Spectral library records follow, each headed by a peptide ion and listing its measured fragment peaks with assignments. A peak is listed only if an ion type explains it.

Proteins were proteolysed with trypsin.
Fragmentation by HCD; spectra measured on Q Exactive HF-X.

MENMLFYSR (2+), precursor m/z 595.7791
102.057 5 immonium E
104.055 58 immonium M
120.083 15 immonium F
136.078 20 immonium Y
158.095 5 y1-NH3+
175.121 17 y1+
218.099 10 internal NM-CO
226.085 5 internal EN-H2O
233.099 70 a2+
244.096 9 internal EN
245.130 6 y2-NH3+
246.093 9 internal NM
261.094 58 b2+
262.154 11 y2+
357.128 6 b3-H2O+
358.110 4 b3-NH3+
359.179 8 internal NML
375.138 61 b3+
408.196 6 y3-NH3+
425.220 33 y3+
506.180 8 b4+
572.290 86 y4+
685.376 78 y5+
816.418 37 y6+
913.436 10 y7-NH3+
930.462 100 y7+
1041.490 6 y8-H2O+
1042.478 10 y8-NH3+
1059.505 29 y8+
Confidence: 0.99

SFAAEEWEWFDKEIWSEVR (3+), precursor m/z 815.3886
120.082 16 immonium F
143.084 5 internal AA
159.094 6 immonium W
175.122 11 y1+
207.116 100 a2+
235.111 54 b2+
274.191 8 y2+
306.149 33 b3+
316.154 8 internal SEV
377.189 6 b4+
490.267 7 y4+
502.233 6 internal WSEV
676.353 19 y5+
747.883 11 y11++
789.430 8 y6+
812.397 7 y12++
905.446 14 y13++
918.477 9 y7+
969.966 11 y14++
970.469 14 y14++ M+1
1034.484 22 y15++
1070.003 25 y16++
1105.534 38 y17++
1161.602 6 y9+
1308.665 7 y10+
1309.664 7 y10+ M+1
1494.750 6 y11+
Confidence: 0.99

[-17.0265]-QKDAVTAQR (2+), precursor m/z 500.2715
158.095 7 y1-NH3+
175.121 27 y1+
222.127 9 b2-H2O+
240.137 38 b2+
303.182 9 y2+
337.154 16 b3-H2O+
355.165 22 b3+
374.219 24 y3+
398.209 10 a4+
426.204 27 b4+
457.260 30 y4-H2O+
475.268 100 y4+
491.265 7 p-H2O++
497.279 18 a5+
525.273 10 b5+
556.326 7 y5-H2O+
574.340 38 y5+
760.405 40 y7+
Confidence: 0.99

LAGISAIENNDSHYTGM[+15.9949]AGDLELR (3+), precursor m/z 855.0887
157.136 43 a2+
175.121 18 y1+
185.131 42 b2+
242.153 100 b3+
258.148 9 internal GIS
272.164 9 internal ISA
288.207 22 y2+
327.243 69 a4+
329.186 16 internal AGIS
355.240 16 b4+
400.225 16 y3-NH3+
442.272 11 b5+
485.316 9 a6+
495.299 8 b6-H2O+
513.309 15 b6+
530.338 20 y4+
773.427 11 y7+
904.906 23 y16++
960.922 15 y17-NH3++
969.430 51 y17++
977.483 12 y9+
993.980 11 y18-CH4SO++
1025.976 35 y18++
1029.492 12 y19-CH4SO++
1061.492 31 y19++
1073.010 32 y20-CH4SO++
1078.535 19 y10+
1096.012 10 y20-H2O++
1096.486 17 y20-NH3++
1105.013 84 y20++
1190.065 24 y22++
1241.604 13 y11+
1465.691 10 y13+
Confidence: 0.99